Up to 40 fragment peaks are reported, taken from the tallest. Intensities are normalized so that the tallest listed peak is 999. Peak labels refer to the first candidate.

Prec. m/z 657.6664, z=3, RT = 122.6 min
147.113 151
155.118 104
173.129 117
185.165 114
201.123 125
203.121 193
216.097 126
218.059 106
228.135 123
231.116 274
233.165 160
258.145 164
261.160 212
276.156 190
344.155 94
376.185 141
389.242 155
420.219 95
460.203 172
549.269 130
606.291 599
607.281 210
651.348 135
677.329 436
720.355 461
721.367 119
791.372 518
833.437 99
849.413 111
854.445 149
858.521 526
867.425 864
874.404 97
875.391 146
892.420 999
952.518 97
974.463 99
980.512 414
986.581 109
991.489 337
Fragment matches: 147.113 is y(1) +K, 276.156 is y(2) +E, 389.242 is y(3) +I, 549.269 is y(4) +C[Carbamidomethyl], 606.291 is y(5) +G, 677.329 is y(6) +A, 791.372 is y(7) +N, 892.420 is y(8) +T, 991.489 is y(9) +V, 460.203 is b(4), 720.355 is b(6) +FL, 867.425 is b(7) +F, 980.512 is b(8) +L, 258.145 is y(2)-H2O, 874.404 is y(8)-H2O, 875.391 is y(8)-NH3, 974.463 is y(9)-NH3, 849.413 is b(7)-H2O, 952.518 is a(8), 173.129 is VT-CO internal, 201.123 is VT internal, 216.097 is TN internal, 218.059 is GC[Carbamidomethyl] internal, 233.165 is FL-CO internal, 261.160 is FL internal, 344.155 is TNAG internal, 376.185 is DFL internal
Candidate peptides:
  TDKDFLFLVTNAGC[Carbamidomethyl]IEK	0.99
Mass error: -2.3 ppm
Matched intensity: 76%
Bonds covered: 12 of 16
Protein: Aminomethyltransferase (gcst-1, Q22968)
Taxon: Caenorhabditis elegans
Measured neutral mass: 1969.977 Da

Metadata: Taxonomy: Caenorhabditis elegans. Sample details: material: whole animals, neuronal proteins labelled by TurboID; genotype: pan-neuronal pkc-1(A160E) gain of function; pan-neuronal TurboID; time: young adult; extract: streptavidin-enriched proteins, total peptides. Proteolysis: trypsin. Fragment spectra were generated by HCD and measured on Q Exactive HF.